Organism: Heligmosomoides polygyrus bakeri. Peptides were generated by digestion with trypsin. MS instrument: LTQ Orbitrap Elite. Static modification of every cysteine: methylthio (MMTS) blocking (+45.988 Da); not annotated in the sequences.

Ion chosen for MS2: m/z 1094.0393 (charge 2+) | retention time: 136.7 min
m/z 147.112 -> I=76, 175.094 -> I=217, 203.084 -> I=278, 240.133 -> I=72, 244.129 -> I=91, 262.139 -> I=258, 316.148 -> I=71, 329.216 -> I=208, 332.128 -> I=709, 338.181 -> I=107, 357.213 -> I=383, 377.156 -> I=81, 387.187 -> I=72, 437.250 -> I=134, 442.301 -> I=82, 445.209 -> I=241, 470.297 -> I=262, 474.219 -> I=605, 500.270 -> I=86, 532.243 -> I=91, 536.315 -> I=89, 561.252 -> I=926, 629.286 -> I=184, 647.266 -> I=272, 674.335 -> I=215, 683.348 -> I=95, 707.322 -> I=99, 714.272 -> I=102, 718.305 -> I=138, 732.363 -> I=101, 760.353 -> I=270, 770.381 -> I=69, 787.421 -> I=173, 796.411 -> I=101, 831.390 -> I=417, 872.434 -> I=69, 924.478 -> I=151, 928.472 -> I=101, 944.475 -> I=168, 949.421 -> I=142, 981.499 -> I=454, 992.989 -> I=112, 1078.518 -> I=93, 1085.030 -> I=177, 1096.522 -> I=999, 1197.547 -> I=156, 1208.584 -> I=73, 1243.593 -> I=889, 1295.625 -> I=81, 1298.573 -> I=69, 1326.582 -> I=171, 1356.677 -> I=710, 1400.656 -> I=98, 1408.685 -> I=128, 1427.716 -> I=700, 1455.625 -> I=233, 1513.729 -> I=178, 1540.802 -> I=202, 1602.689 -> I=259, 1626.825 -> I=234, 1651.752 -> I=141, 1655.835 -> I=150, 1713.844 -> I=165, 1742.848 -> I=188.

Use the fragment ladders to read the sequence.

The precursor m/z of 1094.0393 at charge 2+ translates to a neutral mass of 2186.064 Da.

y series, reading in from the C-terminus, initial value water plus a proton (19.018):
y1 147.112: +128.094 = K
y2 262.139: +115.027 = D
y4 474.219: +212.080 = possibly D + P
y5 561.252: +87.033 = S
y6 674.335: +113.083 = L/I
y7 787.421: +113.086 = L/I
y8 924.478: +137.057 = H
y9 981.499: +57.021 = G
y10 1096.522: +115.023 = tentatively D
y11 1243.593: +147.071 = F
y12 1356.677: +113.084 = L/I
y13 1427.716: +71.039 = A
y14 1540.802: +113.086 = L/I
y15 1655.835: +115.033 = D
y16 1742.848: +87.013 = S
Intact peptide (MH+) less the final y ion: 444.22 = an unresolved gap

b ions: N-terminus first, starting mass one proton (1.007):
b2 203.084: +202.077 = possibly A + M, or D + S, or T + T
b3 332.128: +129.044 = E
b4 445.209: +113.081 = L/I
b5 532.243: +87.034 = S
b6 647.266: +115.023 = D
b7 760.353: +113.087 = L/I
b8 831.390: +71.037 = A
b9 944.475: +113.085 = L/I
b ion 1400.656: +456.181 = an unresolved gap
b ion 1513.729: +113.073 = L/I
b ion 1626.825: +113.096 = L/I
b ion 1713.844: +87.019 = S

The steps fix [202.077 Da]ELSDLALF[115.023 Da]GHLLS[212.080 Da]DK, where a mass stands for residues that they leave open. L is written for L/I.

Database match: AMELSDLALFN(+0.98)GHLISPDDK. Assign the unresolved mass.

202.077 Da is AM, whose residues add up to 202.078.
115.023 Da is N(+0.98), whose residues add up to 115.027.
212.080 Da is PD, whose residues add up to 212.080.
Its calculated mass is 2186.057 Da, and the precursor gives 2186.064.

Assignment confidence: 0.99
Annotation: y1 = 147.112; y2 = 262.139; y4 = 474.219; y5 = 561.252; y6 = 674.335; y7 = 787.421; y8 = 924.478; y9 = 981.499; y10 = 1096.522; y11 = 1243.593; y12 = 1356.677; y13 = 1427.716; y14 = 1540.802; y15 = 1655.835; y16 = 1742.848; y17++ = 928.472; y18++ = 992.989; b2 = 203.084; b3 = 332.128; b4 = 445.209; b5 = 532.243; b6 = 647.266; b7 = 760.353; b8 = 831.390; b9 = 944.475; b13 = 1400.656; b14 = 1513.729; b15 = 1626.825; b16 = 1713.844; y2-H2O = 244.129; y7-NH3 = 770.381; y10-H2O = 1078.518; a7 = 732.363; precursor-H2O++ = 1085.030; int LSD = 316.148; int SDLA = 387.187